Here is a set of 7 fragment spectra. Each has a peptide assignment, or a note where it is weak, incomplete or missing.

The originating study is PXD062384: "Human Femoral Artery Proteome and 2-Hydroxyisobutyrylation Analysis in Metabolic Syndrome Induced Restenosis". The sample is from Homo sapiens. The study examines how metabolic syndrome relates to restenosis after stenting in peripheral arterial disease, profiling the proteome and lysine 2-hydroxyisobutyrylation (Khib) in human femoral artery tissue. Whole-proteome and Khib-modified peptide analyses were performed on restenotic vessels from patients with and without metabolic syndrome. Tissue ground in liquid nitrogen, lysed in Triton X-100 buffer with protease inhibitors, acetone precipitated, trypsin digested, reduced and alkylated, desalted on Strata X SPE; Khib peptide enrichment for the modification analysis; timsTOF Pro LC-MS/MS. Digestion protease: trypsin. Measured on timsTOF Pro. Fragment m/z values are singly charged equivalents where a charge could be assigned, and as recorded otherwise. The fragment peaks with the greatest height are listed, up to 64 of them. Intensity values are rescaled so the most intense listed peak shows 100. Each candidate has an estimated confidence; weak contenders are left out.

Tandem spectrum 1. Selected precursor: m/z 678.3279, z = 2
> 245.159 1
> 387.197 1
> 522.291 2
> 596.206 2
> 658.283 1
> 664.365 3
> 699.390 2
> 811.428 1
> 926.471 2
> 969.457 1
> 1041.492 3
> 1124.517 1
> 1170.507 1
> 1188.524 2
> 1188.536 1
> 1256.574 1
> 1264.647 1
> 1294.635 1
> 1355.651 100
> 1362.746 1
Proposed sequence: VQC[Carbamidomethyl]GPDVGRPDR 0.75
Peaks accounted for:
> 245.159 1 [none]
> 387.197 1 [y3]
> 522.291 2 [none]
> 596.206 2 [none]
> 658.283 1 [none]
> 664.365 3 [none]
> 699.390 2 [y6]
> 811.428 1 [none]
> 926.471 2 [none]
> 969.457 1 [b9]
> 1041.492 3 [none]
> 1124.517 1 [none]
> 1170.507 1 [none]
> 1188.524 2 [none]
> 1188.536 1 [none]
> 1256.574 1 [y11]
> 1264.647 1 [none]
> 1294.635 1 [none]
> 1355.651 100 [prec]
> 1362.746 1 [none]

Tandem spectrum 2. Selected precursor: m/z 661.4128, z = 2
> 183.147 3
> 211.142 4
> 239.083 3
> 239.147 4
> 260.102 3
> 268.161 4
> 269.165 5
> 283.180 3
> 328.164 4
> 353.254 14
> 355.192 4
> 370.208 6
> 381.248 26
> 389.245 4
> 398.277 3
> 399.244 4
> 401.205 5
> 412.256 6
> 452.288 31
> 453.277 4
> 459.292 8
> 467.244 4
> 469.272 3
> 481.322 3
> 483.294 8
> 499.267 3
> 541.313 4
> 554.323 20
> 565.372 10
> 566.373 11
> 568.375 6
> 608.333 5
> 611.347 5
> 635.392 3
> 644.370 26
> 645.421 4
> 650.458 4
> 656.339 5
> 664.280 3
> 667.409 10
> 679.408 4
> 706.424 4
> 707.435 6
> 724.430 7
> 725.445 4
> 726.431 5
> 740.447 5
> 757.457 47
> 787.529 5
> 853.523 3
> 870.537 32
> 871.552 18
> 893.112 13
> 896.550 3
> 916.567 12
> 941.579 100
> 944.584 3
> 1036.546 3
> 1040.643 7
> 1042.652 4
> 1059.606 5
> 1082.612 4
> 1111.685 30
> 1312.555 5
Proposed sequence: [Delta:H(2)C(2)]-LAAVALINAAIQK 0.85
Peaks accounted for:
> 183.147 3 [a2]
> 211.142 4 [b2]
> 239.083 3 [none]
> 239.147 4 [none]
> 260.102 3 [none]
> 268.161 4 [none]
> 269.165 5 [none]
> 283.180 3 [none]
> 328.164 4 [none]
> 353.254 14 [a4]
> 355.192 4 [none]
> 370.208 6 [int(INAA)]
> 381.248 26 [b4]
> 389.245 4 [none]
> 398.277 3 [none]
> 399.244 4 [none]
> 401.205 5 [none]
> 412.256 6 [int(ALIN)]
> 452.288 31 [b5]
> 453.277 4 [none]
> 459.292 8 [y4]
> 467.244 4 [none]
> 469.272 3 [none]
> 481.322 3 [none]
> 483.294 8 [none]
> 499.267 3 [none]
> 541.313 4 [none]
> 554.323 20 [none]
> 565.372 10 [b6]
> 566.373 11 [none]
> 568.375 6 [none]
> 608.333 5 [none]
> 611.347 5 [none]
> 635.392 3 [none]
> 644.370 26 [y6]
> 645.421 4 [none]
> 650.458 4 [none]
> 656.339 5 [none]
> 664.280 3 [none]
> 667.409 10 [none]
> 679.408 4 [none]
> 706.424 4 [none]
> 707.435 6 [none]
> 724.430 7 [none]
> 725.445 4 [none]
> 726.431 5 [none]
> 740.447 5 [none]
> 757.457 47 [y7]
> 787.529 5 [none]
> 853.523 3 [y8-NH3]
> 870.537 32 [y8]
> 871.552 18 [none]
> 893.112 13 [none]
> 896.550 3 [none]
> 916.567 12 [b10-H2O]
> 941.579 100 [y9]
> 944.584 3 [none]
> 1036.546 3 [none]
> 1040.643 7 [y10]
> 1042.652 4 [none]
> 1059.606 5 [none]
> 1082.612 4 [none]
> 1111.685 30 [y11]
> 1312.555 5 [none]

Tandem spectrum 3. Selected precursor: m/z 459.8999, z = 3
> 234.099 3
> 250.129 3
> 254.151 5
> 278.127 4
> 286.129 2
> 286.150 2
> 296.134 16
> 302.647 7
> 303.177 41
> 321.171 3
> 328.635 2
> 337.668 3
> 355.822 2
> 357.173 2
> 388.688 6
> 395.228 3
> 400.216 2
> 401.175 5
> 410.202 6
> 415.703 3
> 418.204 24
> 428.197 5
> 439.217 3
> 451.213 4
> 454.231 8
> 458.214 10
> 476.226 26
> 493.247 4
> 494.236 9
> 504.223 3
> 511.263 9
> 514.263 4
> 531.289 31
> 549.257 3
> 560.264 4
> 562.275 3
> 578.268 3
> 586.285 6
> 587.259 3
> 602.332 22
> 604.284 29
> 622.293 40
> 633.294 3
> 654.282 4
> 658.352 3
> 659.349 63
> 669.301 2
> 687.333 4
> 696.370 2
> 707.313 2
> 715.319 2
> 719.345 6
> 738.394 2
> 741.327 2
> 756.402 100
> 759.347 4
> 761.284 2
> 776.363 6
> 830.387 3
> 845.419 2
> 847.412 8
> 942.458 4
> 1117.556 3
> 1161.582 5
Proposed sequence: GHTPTQPGALN[Deamidated]QR 0.98
Peaks accounted for:
> 234.099 3 [none]
> 250.129 3 [none]
> 254.151 5 [none]
> 278.127 4 [b3-H2O]
> 286.129 2 [none]
> 286.150 2 [y2-NH3]
> 296.134 16 [b3]
> 302.647 7 [b6-H2O++]
> 303.177 41 [y2]
> 321.171 3 [none]
> 328.635 2 [none]
> 337.668 3 [none]
> 355.822 2 [none]
> 357.173 2 [none]
> 388.688 6 [b8++]
> 395.228 3 [none]
> 400.216 2 [none]
> 401.175 5 [y3-NH3]
> 410.202 6 [none]
> 415.703 3 [none]
> 418.204 24 [y3]
> 428.197 5 [none]
> 439.217 3 [none]
> 451.213 4 [none]
> 454.231 8 [prec-NH3+++]
> 458.214 10 [none]
> 476.226 26 [b5-H2O]
> 493.247 4 [none]
> 494.236 9 [b5]
> 504.223 3 [none]
> 511.263 9 [none]
> 514.263 4 [y4-NH3]
> 531.289 31 [y4]
> 549.257 3 [none]
> 560.264 4 [none]
> 562.275 3 [none]
> 578.268 3 [none]
> 586.285 6 [none]
> 587.259 3 [none]
> 602.332 22 [y5]
> 604.284 29 [b6-H2O]
> 622.293 40 [b6]
> 633.294 3 [none]
> 654.282 4 [none]
> 658.352 3 [none]
> 659.349 63 [y6]
> 669.301 2 [none]
> 687.333 4 [none]
> 696.370 2 [none]
> 707.313 2 [none]
> 715.319 2 [none]
> 719.345 6 [b7]
> 738.394 2 [none]
> 741.327 2 [none]
> 756.402 100 [y7]
> 759.347 4 [b8-NH3]
> 761.284 2 [none]
> 776.363 6 [b8]
> 830.387 3 [b9-NH3]
> 845.419 2 [none]
> 847.412 8 [b9]
> 942.458 4 [none]
> 1117.556 3 [none]
> 1161.582 5 [none]

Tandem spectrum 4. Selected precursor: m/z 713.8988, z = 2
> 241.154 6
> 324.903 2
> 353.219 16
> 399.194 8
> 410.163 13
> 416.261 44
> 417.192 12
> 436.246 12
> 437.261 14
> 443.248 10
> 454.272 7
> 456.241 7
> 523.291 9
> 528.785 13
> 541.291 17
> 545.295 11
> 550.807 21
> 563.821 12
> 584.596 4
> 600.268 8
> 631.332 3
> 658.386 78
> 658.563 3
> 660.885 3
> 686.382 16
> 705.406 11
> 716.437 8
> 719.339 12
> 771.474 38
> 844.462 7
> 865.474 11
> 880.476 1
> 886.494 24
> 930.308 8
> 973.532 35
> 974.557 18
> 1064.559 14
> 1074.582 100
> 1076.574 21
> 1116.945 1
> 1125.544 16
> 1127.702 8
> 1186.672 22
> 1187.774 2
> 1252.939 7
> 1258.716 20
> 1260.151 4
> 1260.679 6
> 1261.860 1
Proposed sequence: [Delta:H(2)C(2)]-AAAITSDILEALGR 0.75
Peaks accounted for:
> 241.154 6 [none]
> 324.903 2 [none]
> 353.219 16 [b4]
> 399.194 8 [none]
> 410.163 13 [none]
> 416.261 44 [y4]
> 417.192 12 [none]
> 436.246 12 [none]
> 437.261 14 [none]
> 443.248 10 [none]
> 454.272 7 [b5]
> 456.241 7 [none]
> 523.291 9 [b6-H2O]
> 528.785 13 [y10-H2O++]
> 541.291 17 [b6]
> 545.295 11 [y5]
> 550.807 21 [none]
> 563.821 12 [none]
> 584.596 4 [none]
> 600.268 8 [none]
> 631.332 3 [none]
> 658.386 78 [y6]
> 658.563 3 [none]
> 660.885 3 [none]
> 686.382 16 [none]
> 705.406 11 [none]
> 716.437 8 [none]
> 719.339 12 [none]
> 771.474 38 [y7]
> 844.462 7 [none]
> 865.474 11 [none]
> 880.476 1 [none]
> 886.494 24 [y8]
> 930.308 8 [none]
> 973.532 35 [y9]
> 974.557 18 [none]
> 1064.559 14 [b11-H2O]
> 1074.582 100 [y10]
> 1076.574 21 [none]
> 1116.945 1 [none]
> 1125.544 16 [none]
> 1127.702 8 [none]
> 1186.672 22 [none]
> 1187.774 2 [none]
> 1252.939 7 [none]
> 1258.716 20 [y12]
> 1260.151 4 [none]
> 1260.679 6 [none]
> 1261.860 1 [none]

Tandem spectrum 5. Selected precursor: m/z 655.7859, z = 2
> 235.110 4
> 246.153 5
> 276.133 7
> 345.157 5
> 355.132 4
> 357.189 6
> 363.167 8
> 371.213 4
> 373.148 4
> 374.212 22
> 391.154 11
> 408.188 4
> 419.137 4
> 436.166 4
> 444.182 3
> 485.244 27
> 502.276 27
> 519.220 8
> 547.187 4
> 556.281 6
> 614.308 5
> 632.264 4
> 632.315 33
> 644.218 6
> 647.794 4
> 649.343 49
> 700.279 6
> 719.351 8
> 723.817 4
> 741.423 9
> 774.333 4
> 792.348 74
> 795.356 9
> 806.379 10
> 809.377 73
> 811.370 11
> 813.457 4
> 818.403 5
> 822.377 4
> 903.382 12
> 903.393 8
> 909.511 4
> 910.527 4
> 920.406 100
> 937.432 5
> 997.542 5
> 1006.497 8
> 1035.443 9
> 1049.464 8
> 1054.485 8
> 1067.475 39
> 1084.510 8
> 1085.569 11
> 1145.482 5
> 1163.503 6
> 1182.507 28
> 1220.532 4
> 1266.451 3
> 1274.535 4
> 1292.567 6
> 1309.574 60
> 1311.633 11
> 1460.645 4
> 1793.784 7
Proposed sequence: unknown

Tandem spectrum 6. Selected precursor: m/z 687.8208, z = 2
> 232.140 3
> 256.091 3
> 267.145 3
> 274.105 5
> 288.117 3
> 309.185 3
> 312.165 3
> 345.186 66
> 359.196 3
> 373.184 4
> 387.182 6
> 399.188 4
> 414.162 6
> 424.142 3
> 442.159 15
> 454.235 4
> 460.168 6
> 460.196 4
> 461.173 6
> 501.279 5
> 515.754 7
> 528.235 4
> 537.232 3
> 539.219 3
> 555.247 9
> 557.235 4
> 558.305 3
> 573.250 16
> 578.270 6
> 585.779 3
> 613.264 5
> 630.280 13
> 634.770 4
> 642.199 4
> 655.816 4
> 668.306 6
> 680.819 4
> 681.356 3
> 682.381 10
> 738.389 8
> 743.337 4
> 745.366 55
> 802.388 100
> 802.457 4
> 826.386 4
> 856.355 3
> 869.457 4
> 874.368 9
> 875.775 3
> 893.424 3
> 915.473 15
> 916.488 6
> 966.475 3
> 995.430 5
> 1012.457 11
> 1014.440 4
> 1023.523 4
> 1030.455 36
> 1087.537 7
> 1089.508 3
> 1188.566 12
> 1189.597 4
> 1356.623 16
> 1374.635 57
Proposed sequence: GETGDLGPM[Oxidation]GVP[Oxidation]GR 0.55 / GETGDLGP[Oxidation]MGVP[Oxidation]GR 0.20
Peaks accounted for (first sequence):
> 232.140 3 [y2]
> 256.091 3 [int(TGD-H2O)]
> 267.145 3 [none]
> 274.105 5 [int(TGD)]
> 288.117 3 [b3]
> 309.185 3 [none]
> 312.165 3 [none]
> 345.186 66 [y3]
> 359.196 3 [none]
> 373.184 4 [y7++]
> 387.182 6 [none]
> 399.188 4 [none]
> 414.162 6 [none]
> 424.142 3 [none]
> 442.159 15 [b5-H2O]
> 454.235 4 [none]
> 460.168 6 [b5]
> 460.196 4 [none]
> 461.173 6 [none]
> 501.279 5 [y5]
> 515.754 7 [y10++]
> 528.235 4 [none]
> 537.232 3 [none]
> 539.219 3 [none]
> 555.247 9 [b6-H2O]
> 557.235 4 [none]
> 558.305 3 [none]
> 573.250 16 [b6]
> 578.270 6 [none]
> 585.779 3 [y12-H2O++]
> 613.264 5 [none]
> 630.280 13 [b7]
> 634.770 4 [none]
> 642.199 4 [none]
> 655.816 4 [prec-CH4SO++]
> 668.306 6 [none]
> 680.819 4 [none]
> 681.356 3 [none]
> 682.381 10 [none]
> 738.389 8 [y8-CH4SO]
> 743.337 4 [none]
> 745.366 55 [y7]
> 802.388 100 [y8]
> 802.457 4 [none]
> 826.386 4 [none]
> 856.355 3 [b9-H2O]
> 869.457 4 [none]
> 874.368 9 [b9]
> 875.775 3 [none]
> 893.424 3 [none]
> 915.473 15 [y9]
> 916.488 6 [none]
> 966.475 3 [none]
> 995.430 5 [none]
> 1012.457 11 [b11-H2O]
> 1014.440 4 [none]
> 1023.523 4 [y11-CH4SO]
> 1030.455 36 [b11]
> 1087.537 7 [y11]
> 1089.508 3 [none]
> 1188.566 12 [y12]
> 1189.597 4 [none]
> 1356.623 16 [none]
> 1374.635 57 [prec]

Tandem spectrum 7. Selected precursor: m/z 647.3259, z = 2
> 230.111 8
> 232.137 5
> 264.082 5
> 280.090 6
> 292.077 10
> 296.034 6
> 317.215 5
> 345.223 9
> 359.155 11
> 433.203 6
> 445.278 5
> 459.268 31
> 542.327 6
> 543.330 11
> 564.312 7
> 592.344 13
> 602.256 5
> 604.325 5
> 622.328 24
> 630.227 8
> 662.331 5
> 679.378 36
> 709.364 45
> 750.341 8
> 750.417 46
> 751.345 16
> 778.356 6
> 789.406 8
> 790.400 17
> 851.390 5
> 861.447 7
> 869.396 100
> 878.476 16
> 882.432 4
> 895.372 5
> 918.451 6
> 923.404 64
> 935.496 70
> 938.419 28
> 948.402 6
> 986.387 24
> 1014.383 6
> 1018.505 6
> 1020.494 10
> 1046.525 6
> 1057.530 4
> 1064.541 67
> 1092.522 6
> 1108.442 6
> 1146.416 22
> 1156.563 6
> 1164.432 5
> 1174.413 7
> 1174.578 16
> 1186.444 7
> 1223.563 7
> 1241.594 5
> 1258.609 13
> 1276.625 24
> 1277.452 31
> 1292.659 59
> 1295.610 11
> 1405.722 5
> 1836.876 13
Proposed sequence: TQEGQASFQGLK 0.99
Peaks accounted for:
> 230.111 8 [b2]
> 232.137 5 [none]
> 264.082 5 [none]
> 280.090 6 [none]
> 292.077 10 [none]
> 296.034 6 [none]
> 317.215 5 [y3]
> 345.223 9 [none]
> 359.155 11 [b3]
> 433.203 6 [none]
> 445.278 5 [y4]
> 459.268 31 [none]
> 542.327 6 [none]
> 543.330 11 [none]
> 564.312 7 [none]
> 592.344 13 [y5]
> 602.256 5 [none]
> 604.325 5 [none]
> 622.328 24 [none]
> 630.227 8 [none]
> 662.331 5 [none]
> 679.378 36 [y6]
> 709.364 45 [none]
> 750.341 8 [none]
> 750.417 46 [y7]
> 751.345 16 [none]
> 778.356 6 [none]
> 789.406 8 [none]
> 790.400 17 [none]
> 851.390 5 [none]
> 861.447 7 [y8-NH3]
> 869.396 100 [none]
> 878.476 16 [y8]
> 882.432 4 [none]
> 895.372 5 [none]
> 918.451 6 [none]
> 923.404 64 [none]
> 935.496 70 [y9]
> 938.419 28 [none]
> 948.402 6 [none]
> 986.387 24 [none]
> 1014.383 6 [none]
> 1018.505 6 [none]
> 1020.494 10 [none]
> 1046.525 6 [y10-H2O]
> 1057.530 4 [none]
> 1064.541 67 [y10]
> 1092.522 6 [none]
> 1108.442 6 [none]
> 1146.416 22 [none]
> 1156.563 6 [none]
> 1164.432 5 [none]
> 1174.413 7 [none]
> 1174.578 16 [y11-H2O]
> 1186.444 7 [none]
> 1223.563 7 [none]
> 1241.594 5 [none]
> 1258.609 13 [none]
> 1276.625 24 [none]
> 1277.452 31 [none]
> 1292.659 59 [none]
> 1295.610 11 [none]
> 1405.722 5 [none]
> 1836.876 13 [none]